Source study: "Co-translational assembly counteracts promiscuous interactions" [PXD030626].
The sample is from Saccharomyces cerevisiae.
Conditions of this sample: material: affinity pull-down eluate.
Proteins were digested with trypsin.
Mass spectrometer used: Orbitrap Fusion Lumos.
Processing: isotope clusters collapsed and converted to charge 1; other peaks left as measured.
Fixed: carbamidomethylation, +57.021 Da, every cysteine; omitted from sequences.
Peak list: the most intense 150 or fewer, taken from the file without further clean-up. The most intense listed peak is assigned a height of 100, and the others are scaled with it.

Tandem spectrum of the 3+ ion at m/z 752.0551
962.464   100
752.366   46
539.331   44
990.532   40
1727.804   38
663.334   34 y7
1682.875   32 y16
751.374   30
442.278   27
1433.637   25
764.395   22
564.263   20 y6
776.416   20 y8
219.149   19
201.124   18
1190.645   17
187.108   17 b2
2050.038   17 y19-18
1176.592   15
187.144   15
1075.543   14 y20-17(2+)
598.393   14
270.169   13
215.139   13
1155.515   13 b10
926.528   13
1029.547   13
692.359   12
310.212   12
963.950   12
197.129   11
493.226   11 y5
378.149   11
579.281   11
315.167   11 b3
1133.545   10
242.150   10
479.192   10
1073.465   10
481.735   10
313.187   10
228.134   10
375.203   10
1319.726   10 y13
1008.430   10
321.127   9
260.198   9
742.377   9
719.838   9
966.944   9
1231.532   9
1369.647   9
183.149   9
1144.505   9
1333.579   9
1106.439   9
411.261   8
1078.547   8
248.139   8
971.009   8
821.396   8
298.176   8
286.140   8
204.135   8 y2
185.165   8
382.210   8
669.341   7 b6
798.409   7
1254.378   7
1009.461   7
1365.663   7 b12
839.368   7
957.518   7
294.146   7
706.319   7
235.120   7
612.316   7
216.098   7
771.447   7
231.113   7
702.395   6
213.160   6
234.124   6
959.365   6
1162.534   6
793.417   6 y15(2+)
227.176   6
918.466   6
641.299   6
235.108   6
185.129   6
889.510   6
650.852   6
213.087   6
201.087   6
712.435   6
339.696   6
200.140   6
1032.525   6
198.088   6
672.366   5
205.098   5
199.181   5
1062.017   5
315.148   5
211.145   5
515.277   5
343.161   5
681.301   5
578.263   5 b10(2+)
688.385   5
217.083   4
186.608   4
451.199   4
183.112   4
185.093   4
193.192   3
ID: SVQWAPHEYGPLLLVASSDGK
Chance of being right: 99%
Other possibilities: -
PTMs: none
Chemical formula: C103H156N26O31
Calculated mass: 2253.1430 Da
Precursor error: +0.2 ppm
Share of listed intensity explained: 17%
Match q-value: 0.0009
Measured neutral mass: 2253.143 Da